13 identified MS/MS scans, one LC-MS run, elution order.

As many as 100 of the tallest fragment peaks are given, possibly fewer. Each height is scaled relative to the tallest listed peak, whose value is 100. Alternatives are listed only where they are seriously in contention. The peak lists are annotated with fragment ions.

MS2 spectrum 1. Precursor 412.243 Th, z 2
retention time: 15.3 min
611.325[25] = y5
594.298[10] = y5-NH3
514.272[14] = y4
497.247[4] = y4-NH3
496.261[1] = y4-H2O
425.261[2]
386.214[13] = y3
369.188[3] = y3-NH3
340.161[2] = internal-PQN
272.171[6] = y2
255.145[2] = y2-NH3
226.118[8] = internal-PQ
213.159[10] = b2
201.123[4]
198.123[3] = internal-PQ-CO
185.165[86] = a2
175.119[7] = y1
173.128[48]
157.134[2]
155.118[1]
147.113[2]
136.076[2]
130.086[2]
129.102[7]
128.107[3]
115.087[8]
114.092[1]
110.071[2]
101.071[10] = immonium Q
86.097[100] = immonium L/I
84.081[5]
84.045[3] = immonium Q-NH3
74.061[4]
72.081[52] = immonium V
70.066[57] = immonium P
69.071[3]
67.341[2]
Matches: {"VIPQNPR": "almost certain, 99%"}
Modifications: none | Calculated monoisotopic mass: 822.4712 Da

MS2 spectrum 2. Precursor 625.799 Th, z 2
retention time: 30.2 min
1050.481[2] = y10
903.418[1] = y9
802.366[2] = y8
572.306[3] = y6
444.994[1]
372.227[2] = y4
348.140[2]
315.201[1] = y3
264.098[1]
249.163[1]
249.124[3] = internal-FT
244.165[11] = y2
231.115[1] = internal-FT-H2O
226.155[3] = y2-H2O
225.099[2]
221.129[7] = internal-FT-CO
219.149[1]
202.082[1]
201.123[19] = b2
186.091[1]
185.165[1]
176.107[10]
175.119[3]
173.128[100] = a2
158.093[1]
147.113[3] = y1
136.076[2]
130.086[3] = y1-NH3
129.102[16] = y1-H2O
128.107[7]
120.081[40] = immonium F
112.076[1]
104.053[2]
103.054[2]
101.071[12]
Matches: {"TVFTDDAEGAPK": "almost certain, 99%"}
Modifications: none | Calculated monoisotopic mass: 1249.5826 Da

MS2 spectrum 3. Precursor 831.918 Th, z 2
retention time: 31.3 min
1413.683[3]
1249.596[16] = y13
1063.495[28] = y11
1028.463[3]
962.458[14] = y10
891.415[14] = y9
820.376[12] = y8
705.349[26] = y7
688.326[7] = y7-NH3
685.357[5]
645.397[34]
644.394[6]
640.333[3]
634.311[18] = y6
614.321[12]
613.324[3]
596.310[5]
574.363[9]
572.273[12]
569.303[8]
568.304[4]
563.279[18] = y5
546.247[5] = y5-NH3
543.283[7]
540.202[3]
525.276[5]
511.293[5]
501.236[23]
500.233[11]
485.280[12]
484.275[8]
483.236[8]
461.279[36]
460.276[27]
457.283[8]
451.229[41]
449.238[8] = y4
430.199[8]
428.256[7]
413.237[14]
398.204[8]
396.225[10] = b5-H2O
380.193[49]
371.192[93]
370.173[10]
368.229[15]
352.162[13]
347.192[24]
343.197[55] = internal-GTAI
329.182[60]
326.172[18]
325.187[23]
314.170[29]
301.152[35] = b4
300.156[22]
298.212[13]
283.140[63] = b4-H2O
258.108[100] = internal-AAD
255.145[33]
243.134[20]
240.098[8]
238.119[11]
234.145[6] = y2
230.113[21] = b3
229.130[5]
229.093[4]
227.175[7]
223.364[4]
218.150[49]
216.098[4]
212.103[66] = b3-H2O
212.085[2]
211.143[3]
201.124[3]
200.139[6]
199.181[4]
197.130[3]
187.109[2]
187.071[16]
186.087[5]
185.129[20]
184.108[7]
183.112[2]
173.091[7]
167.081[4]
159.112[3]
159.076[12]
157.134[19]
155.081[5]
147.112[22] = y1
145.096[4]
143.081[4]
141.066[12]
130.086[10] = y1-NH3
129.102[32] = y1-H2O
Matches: {"AGTAISVTAADAANNTSK": "almost certain, 99%"}
Modifications: none | Calculated monoisotopic mass: 1661.8220 Da

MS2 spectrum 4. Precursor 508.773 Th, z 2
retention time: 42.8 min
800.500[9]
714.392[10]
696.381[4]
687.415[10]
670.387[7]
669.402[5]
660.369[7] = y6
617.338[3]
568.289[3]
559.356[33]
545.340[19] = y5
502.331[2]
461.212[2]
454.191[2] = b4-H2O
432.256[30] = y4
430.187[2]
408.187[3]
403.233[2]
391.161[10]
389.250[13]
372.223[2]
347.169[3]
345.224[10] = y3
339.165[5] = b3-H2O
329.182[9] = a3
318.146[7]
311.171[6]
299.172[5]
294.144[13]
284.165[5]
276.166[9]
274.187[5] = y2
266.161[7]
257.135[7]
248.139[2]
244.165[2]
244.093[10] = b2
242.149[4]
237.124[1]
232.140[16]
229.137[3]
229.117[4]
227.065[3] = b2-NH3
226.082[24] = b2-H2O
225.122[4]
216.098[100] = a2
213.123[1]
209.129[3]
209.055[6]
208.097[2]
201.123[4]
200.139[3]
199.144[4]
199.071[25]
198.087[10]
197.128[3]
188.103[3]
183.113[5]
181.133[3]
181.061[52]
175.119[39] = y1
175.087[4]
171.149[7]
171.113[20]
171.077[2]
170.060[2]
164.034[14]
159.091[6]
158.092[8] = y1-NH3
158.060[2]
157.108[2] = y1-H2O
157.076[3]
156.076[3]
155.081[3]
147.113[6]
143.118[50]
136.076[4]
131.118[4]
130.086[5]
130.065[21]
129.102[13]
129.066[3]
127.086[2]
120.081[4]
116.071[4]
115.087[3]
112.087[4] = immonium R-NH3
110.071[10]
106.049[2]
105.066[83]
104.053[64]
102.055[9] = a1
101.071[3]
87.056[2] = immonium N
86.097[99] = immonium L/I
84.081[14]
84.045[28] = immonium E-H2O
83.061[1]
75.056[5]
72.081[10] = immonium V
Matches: {"ENLDLSAVR": "almost certain, 99%"}
Modifications: none | Calculated monoisotopic mass: 1015.5298 Da
Likely co-fragmented peptide: SQLQGILTR (2+), giving 276.166 (y2), 389.250 (y3), 502.331 (y4), 559.356 (y5), 687.415 (y6), 800.500 (y7)

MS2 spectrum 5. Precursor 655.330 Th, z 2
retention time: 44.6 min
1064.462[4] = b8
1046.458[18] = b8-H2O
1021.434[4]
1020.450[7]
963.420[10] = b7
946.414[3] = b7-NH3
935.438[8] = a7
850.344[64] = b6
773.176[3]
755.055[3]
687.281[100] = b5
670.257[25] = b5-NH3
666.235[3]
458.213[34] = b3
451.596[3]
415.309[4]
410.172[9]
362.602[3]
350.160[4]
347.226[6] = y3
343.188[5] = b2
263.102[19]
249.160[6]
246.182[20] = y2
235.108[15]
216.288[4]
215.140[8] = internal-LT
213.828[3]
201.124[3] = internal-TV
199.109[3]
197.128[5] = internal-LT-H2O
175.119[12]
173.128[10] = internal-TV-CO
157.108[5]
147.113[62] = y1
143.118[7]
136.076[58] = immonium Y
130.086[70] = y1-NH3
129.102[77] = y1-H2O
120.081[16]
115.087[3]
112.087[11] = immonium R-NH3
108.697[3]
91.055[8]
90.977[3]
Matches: {"RWDNDYLTVK": "almost certain, 99%"}
Modifications: none | Calculated monoisotopic mass: 1308.6463 Da

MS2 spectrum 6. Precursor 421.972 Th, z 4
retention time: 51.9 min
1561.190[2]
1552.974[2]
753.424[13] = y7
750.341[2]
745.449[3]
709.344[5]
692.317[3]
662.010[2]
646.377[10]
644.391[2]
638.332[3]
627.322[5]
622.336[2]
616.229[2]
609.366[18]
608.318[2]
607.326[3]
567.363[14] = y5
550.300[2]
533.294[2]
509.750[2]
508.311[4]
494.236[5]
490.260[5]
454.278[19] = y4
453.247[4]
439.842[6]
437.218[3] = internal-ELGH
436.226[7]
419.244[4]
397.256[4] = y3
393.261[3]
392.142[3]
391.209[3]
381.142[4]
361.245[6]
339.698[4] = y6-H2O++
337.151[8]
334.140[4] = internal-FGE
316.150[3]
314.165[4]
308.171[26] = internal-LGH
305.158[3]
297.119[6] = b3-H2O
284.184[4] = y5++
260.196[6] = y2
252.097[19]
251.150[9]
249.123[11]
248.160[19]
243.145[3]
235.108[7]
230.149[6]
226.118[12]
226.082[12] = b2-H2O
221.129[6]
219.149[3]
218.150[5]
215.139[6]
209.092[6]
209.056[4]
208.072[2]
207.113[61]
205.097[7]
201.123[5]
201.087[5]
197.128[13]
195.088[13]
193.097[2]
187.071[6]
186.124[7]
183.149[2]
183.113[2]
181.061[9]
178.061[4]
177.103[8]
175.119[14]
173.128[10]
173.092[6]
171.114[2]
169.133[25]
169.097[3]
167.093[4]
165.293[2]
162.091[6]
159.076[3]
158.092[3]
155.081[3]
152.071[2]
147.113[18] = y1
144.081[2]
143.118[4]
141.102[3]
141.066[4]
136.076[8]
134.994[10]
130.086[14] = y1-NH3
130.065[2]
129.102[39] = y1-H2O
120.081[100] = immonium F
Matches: {"ENAENKVFGELGHLK": "highly likely, 90%"}
Modifications: none | Calculated monoisotopic mass: 1683.8580 Da

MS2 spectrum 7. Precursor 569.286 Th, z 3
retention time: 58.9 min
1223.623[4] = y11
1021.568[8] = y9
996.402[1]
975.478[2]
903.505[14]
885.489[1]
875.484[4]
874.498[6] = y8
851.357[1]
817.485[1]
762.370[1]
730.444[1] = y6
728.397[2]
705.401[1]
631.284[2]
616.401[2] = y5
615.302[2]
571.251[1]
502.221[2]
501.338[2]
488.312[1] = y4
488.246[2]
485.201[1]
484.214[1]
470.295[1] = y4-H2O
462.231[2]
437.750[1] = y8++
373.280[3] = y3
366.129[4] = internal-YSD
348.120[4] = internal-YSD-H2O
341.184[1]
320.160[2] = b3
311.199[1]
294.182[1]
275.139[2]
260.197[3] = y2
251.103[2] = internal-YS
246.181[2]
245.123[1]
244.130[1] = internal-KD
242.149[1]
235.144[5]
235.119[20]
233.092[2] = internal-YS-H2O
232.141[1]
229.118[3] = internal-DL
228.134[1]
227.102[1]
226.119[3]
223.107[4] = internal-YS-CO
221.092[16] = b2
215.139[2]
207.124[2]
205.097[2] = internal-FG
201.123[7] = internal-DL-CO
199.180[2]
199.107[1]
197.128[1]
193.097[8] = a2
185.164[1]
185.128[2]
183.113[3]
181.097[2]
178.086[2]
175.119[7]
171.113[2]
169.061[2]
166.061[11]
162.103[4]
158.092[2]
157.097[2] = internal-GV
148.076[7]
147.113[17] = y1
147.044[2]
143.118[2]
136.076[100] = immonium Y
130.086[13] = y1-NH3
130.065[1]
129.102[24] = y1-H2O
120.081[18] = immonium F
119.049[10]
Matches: {"YGVYSDFGSNKDLLK": "almost certain, 99%"}
Modifications: none | Calculated monoisotopic mass: 1704.8359 Da

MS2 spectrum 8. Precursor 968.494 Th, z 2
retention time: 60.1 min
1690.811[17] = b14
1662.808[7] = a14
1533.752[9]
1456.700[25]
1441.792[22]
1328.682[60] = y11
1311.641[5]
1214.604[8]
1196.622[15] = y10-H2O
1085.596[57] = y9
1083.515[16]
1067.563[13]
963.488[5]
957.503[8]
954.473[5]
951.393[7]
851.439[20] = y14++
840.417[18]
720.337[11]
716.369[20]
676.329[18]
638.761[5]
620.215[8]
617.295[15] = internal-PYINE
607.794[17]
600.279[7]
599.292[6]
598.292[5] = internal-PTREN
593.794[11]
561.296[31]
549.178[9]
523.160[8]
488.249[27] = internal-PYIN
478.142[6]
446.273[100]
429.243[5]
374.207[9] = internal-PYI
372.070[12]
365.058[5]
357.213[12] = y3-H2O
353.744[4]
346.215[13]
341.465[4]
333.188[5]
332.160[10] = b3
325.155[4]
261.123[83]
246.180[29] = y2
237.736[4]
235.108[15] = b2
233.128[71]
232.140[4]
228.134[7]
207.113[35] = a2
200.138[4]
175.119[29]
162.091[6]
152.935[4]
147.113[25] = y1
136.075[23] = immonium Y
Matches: {"SFPYINEPTRENLEVK": "highly likely, 90%"}
Modifications: none | Calculated monoisotopic mass: 1934.9738 Da

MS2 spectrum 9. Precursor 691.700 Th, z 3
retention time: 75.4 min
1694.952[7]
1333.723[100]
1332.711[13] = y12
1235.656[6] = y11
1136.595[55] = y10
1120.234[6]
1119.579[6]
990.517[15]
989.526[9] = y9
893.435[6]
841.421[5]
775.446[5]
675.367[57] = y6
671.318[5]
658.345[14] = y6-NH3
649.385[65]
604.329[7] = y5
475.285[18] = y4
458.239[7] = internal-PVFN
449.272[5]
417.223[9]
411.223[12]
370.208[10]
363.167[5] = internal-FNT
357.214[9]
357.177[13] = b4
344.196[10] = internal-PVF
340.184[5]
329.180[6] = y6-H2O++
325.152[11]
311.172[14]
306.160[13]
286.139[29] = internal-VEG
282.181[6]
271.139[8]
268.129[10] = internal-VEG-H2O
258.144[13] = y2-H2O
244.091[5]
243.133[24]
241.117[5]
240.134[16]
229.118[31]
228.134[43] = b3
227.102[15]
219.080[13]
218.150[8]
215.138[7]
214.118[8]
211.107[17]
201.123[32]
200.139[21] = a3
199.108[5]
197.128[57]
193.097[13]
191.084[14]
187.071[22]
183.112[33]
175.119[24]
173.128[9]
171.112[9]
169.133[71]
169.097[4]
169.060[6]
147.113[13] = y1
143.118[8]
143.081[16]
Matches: {"GGLEVEGVPVFNTVAEAKEK": "almost certain, 99%"}
Modifications: none | Calculated monoisotopic mass: 2072.0790 Da

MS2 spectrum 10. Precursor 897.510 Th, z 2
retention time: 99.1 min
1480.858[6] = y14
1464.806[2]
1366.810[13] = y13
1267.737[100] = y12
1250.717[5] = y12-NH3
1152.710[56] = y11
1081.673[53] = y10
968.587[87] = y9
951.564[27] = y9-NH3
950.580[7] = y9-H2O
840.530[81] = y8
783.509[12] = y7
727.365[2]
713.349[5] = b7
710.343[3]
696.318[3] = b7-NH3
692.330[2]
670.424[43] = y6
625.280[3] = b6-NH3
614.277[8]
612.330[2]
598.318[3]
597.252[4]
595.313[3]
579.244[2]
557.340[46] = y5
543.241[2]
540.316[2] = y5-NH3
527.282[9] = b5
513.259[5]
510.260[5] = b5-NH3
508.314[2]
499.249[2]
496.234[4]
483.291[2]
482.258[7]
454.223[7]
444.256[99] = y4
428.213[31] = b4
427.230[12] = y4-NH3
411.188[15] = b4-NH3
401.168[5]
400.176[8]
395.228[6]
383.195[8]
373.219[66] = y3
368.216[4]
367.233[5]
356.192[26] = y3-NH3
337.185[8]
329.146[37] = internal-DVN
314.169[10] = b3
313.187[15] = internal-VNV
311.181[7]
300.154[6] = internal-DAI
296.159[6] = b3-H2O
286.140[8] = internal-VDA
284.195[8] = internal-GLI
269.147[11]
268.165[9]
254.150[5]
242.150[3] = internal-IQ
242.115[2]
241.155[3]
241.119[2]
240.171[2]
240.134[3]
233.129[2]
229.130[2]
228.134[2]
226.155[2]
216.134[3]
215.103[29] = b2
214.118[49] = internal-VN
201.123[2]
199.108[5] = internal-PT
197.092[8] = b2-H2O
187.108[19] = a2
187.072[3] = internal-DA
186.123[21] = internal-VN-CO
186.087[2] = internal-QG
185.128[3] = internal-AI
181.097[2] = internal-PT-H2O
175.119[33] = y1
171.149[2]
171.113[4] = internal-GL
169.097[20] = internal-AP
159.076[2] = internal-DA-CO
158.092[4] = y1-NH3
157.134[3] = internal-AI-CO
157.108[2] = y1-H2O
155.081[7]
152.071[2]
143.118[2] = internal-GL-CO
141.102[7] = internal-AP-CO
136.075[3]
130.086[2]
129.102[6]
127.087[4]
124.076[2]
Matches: {"VDVNVDAIQGLIIAPTR": "almost certain, 99%"}
Modifications: none | Calculated monoisotopic mass: 1793.0047 Da

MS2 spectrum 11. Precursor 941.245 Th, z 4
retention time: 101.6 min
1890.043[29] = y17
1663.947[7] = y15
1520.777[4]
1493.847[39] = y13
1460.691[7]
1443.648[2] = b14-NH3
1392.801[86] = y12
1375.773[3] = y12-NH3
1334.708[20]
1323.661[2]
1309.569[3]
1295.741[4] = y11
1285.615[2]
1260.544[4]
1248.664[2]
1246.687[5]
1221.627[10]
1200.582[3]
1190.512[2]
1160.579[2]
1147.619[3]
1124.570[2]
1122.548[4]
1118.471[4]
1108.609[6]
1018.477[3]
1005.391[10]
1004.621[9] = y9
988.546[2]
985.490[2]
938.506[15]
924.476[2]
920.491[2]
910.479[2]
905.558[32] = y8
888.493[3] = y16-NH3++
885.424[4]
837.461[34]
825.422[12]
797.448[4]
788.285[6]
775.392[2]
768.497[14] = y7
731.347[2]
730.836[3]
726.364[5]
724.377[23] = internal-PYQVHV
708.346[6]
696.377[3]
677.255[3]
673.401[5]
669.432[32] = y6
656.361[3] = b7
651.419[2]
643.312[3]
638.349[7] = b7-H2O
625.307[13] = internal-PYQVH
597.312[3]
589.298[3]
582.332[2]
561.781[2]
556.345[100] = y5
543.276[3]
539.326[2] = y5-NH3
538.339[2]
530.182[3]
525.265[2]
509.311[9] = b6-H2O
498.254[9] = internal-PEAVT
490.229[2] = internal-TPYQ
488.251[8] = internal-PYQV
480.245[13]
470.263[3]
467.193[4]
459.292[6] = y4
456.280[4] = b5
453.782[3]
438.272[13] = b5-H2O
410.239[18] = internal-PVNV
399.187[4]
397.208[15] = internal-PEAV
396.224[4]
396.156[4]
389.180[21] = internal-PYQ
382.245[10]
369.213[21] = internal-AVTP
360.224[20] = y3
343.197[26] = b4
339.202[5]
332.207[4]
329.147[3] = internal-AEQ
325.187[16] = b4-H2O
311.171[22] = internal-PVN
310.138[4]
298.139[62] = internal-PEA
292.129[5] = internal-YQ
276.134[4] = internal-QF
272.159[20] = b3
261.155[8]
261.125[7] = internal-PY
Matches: {"TVAAIAEQFNDENGLLWPEAVTPYQVHVIPVNVK": "almost certain, 99%"}
Modifications: none | Calculated monoisotopic mass: 3760.9465 Da

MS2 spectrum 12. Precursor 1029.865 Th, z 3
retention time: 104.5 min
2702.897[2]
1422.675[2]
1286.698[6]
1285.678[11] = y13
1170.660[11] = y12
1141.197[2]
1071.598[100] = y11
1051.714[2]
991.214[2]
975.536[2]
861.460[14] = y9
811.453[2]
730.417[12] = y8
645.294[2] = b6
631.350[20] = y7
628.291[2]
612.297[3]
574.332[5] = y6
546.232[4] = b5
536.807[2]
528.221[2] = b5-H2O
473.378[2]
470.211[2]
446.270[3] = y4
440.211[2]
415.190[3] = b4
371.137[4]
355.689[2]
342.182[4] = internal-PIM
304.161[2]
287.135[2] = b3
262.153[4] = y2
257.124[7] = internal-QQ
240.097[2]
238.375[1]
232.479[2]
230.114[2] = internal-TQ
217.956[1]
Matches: {"SAQQMVLTAQDLTQSSIDVPIMVGGAALSR": "highly likely, 90%"}
Modifications: none | Calculated monoisotopic mass: 3086.5740 Da

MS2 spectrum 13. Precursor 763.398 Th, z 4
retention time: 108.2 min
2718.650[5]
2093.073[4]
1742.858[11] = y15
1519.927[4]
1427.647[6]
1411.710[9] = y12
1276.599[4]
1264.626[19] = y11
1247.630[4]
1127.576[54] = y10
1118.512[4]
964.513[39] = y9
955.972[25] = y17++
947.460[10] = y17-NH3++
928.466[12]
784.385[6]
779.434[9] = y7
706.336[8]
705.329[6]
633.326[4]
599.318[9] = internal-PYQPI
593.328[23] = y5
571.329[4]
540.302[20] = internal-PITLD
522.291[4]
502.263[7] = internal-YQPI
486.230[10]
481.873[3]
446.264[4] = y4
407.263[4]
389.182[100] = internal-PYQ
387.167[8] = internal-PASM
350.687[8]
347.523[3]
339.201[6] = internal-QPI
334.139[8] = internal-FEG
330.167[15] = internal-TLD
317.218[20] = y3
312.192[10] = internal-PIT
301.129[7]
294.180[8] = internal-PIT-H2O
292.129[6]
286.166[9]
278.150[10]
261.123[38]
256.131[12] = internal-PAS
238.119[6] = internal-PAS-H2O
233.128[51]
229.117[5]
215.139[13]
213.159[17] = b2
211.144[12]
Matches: {"IVPYQPITLDPASMIFHYGQSVFEGLK": "highly likely, 90%"}
Modifications: none | Calculated monoisotopic mass: 3049.5623 Da

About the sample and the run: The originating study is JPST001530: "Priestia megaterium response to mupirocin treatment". Species: Priestia megaterium NBRC 15308 = ATCC 14581. The study examines the expression of two isoleucyl-tRNA synthetase genes (ileS1, constitutive; ileS2, stress-induced and conferring mupirocin resistance) in Priestia megaterium. Cells were grown under control conditions and with mupirocin, and their proteomes were analysed. Experimental condition: strain: NBRC 15308 (ATCC 14581). Digestion enzyme: trypsin. MS used: Q Exactive.